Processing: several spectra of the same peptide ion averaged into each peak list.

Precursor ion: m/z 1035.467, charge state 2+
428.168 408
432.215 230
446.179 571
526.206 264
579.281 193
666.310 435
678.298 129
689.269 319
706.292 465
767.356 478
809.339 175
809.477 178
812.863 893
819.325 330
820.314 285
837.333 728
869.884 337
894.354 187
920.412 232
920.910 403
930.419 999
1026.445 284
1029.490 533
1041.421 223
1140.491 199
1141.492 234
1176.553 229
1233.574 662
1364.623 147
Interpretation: TETNPYMGFVYTSFQER
Est. probability: 0.99
Could also be: none
PTMs: none
Elemental formula: C93H132N22O30S
Monoisotopic mass: 2068.9200 Da
Bond coverage: 12 of 16
Peaks accounted for:
428.168 408 = b(4)-H2O
432.215 230 = y(3)
446.179 571 = b(4)
526.206 264 = b(5)-NH3
579.281 193 = y(4)
666.310 435 = y(5)
678.298 129 = a(6)
689.269 319 = b(6)-NH3
706.292 465 = b(6)
767.356 478 = y(6)
809.339 175 = a(7)
809.477 178 = none
812.863 893 = y(13)²⁺
819.325 330 = b(7)-H2O
820.314 285 = b(7)-NH3
837.333 728 = b(7)
869.884 337 = y(14)²⁺
894.354 187 = b(8)
920.412 232 = y(15)²⁺
920.910 403 = y(15)²⁺ M+1
930.419 999 = y(7)
1026.445 284 = p-H2O²⁺
1029.490 533 = y(8)
1041.421 223 = b(9)
1140.491 199 = b(10)
1141.492 234 = b(10) M+1
1176.553 229 = y(9)
1233.574 662 = y(10)
1364.623 147 = y(11)

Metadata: The sample originates from Zea mays. Acquired with CID fragmentation.